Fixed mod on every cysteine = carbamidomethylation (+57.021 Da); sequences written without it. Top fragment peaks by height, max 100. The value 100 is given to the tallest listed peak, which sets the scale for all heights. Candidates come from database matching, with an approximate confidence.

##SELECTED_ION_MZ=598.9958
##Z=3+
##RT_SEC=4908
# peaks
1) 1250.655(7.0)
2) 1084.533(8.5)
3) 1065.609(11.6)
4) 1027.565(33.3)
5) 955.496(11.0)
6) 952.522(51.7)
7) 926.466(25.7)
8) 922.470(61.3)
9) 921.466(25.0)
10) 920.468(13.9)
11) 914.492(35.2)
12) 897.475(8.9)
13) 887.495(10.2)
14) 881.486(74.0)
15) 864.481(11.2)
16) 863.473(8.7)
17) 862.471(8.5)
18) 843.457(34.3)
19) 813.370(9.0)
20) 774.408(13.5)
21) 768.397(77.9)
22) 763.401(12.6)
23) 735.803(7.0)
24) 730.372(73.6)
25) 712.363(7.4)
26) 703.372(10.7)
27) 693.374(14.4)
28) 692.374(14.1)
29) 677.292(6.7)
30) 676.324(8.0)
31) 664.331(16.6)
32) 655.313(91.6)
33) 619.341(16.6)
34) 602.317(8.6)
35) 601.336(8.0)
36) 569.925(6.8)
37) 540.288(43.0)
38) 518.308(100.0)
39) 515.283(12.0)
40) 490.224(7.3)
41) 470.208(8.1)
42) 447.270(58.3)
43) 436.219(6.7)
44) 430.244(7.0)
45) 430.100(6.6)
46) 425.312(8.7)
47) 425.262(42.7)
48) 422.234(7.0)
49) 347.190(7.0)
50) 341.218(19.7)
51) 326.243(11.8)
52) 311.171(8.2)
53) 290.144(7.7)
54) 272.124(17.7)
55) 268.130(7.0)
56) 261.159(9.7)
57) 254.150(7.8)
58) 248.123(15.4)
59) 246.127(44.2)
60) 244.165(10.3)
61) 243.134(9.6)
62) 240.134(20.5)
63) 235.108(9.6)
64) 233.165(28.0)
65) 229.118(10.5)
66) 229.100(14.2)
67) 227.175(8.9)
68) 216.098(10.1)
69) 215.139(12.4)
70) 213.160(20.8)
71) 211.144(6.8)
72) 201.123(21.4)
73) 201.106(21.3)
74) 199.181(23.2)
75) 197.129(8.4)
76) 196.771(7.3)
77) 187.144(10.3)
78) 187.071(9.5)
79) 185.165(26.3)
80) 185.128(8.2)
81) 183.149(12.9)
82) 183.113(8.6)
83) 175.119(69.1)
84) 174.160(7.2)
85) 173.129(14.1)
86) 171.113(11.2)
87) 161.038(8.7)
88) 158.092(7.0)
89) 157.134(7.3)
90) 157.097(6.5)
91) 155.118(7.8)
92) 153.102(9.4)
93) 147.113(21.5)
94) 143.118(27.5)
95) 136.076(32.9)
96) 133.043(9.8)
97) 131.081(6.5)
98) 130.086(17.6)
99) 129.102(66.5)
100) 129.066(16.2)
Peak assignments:
175.12 → y1 +R
425.26 → y3 +LH
540.29 → y4 +D
655.31 → y5 +D
768.40 → y6 +I
881.49 → y7 +L
952.52 → y8 +A
1065.61 → y9 +L
515.28 → b5
602.32 → b6 +S
730.37 → b7 +Q
843.46 → b8 +L
422.23 → b8 2+
914.49 → b9 +A
158.09 → y1-NH3
863.47 → y7-H2O
712.36 → b7-H2O
897.48 → b9-NH3
619.34 → b12-H2O 2+
Peptide: KLDASSQLALIDDLHR (0.99)
Modified residues: none | Theoretical neutral mass: 1793.9636 Da | Precursor mass error: +1.1 ppm | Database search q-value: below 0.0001 | Protein match: GCN1 activator of EIF2AK4 (gcn1, A0A8C4H883) | Protein's organism: Dicentrarchus labrax | Precursor neutral mass: 1793.966 Da

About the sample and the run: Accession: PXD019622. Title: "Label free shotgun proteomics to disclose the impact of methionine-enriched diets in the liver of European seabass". Source species: Dicentrarchus labrax. The proteins had been digested by trypsin. For these measurements the instrument was Q Exactive.